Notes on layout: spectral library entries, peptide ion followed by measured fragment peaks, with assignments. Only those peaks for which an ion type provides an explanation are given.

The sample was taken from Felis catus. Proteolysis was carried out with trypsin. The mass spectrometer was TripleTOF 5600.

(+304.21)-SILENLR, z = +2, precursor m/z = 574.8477
158.093 4 y1-NH3
175.119 20 y1
271.179 3 y2-NH3
288.204 4 y2
357.178 5 LEN internal
385.219 7 y3-NH3
392.241 14 b1
402.246 12 y3
477.330 4 a2
505.329 13 b2
531.288 7 y4
618.413 6 b3
644.376 11 y5
757.459 11 y6
861.499 14 b5
974.583 2 b6
1148.689 100 p
ID confidence: 0.99